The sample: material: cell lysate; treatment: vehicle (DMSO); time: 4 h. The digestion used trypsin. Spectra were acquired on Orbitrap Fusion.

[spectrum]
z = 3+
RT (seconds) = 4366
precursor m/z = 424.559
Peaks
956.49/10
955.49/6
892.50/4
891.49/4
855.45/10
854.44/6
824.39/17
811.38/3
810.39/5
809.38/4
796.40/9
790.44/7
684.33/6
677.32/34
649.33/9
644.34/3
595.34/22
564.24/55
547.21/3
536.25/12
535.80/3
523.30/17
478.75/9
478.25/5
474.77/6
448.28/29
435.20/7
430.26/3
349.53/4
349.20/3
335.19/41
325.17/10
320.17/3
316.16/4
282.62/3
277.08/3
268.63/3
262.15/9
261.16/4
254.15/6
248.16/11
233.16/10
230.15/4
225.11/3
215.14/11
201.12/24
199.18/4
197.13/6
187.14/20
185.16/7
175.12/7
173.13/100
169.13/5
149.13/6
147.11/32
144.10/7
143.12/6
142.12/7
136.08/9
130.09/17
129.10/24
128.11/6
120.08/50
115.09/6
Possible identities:
1. YRDELFISTK, 0.99
Formula: C58H90N14O18; Calculated mass: 1270.6558 Da; Explained intensity: 68%; Bond coverage: 8 of 9; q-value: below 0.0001; Residues the ladder does not order: Y1-R2
Ions assigned: 120.08 imm(F), 129.10 y1-H2O, 130.09 y1-NH3, 136.08 imm(Y), 147.11 y1, 173.13 internal IS-CO, 201.12 internal IS, 230.15 y2-H2O, 233.16 internal LF-CO, 248.16 y2, 261.16 internal LF, 282.62 b4^2+, 320.17 b2, 335.19 y3, 430.26 y4-H2O, 435.20 b3, 448.28 y4, 536.25 a4, 547.21 b4-NH3, 564.24 b4, 595.34 y5, 649.33 a5, 677.32 b5, 796.40 a6, 824.39 b6